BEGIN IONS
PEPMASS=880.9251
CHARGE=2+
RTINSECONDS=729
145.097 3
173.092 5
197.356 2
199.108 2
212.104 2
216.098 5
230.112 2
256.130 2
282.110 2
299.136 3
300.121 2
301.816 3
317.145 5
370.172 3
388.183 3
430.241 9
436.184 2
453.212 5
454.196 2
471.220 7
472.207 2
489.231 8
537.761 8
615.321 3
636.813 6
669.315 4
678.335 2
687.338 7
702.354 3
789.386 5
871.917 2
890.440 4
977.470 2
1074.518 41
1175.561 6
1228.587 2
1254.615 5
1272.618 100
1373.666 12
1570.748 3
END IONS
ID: TASQTPTPSTSSGGAPASR - 99%
Modified residues: none
Backbone bonds with an ion: 11 of 18
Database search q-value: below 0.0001
Protein: non-specific serine/threonine protein kinase (SMACR_02921, A0A8S8ZXD3)
Precursor neutral mass: 1759.836 Da
Interpreted peaks:
* 430.241 = y4
* 615.321 = y7 +GGA
* 702.354 = y8 +S
* 789.386 = y9 +S
* 890.440 = y10 +T
* 977.470 = y11 +S
* 1074.518 = y12 +P
* 537.761 = y12++
* 1175.561 = y13 +T
* 1272.618 = y14 +P
* 636.813 = y14++
* 1373.666 = y15 +T
* 173.092 = b2 +TA
* 388.183 = b4 +SQ
* 489.231 = b5 +T
* 687.338 = b7 +PT
* 1254.615 = y14-H2O
* 678.335 = y15-H2O++
* 1570.748 = y17-H2O
* 370.172 = b4-H2O
* 471.220 = b5-H2O
* 472.207 = b5-NH3
* 669.315 = b7-H2O
* 145.097 = a2
* 871.917 = p-H2O++
* 199.108 = int(TP)
* 212.104 = int(QT-H2O)
* 216.098 = int(SQ)
* 230.112 = int(QT)
* 256.130 = int(PAS)
* 299.136 = int(SQT-H2O)
* 317.145 = int(SQT)

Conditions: Sample organism: Sordaria macrospora. Conditions of this sample: strain: R19027 (wild type); genotype: wild type; genome: PRJNA391581; material: mycelium; time: 7 days; medium: BMM liquid medium; method: trypsin digestion, pH 8. Peptides were produced with trypsin as the protease.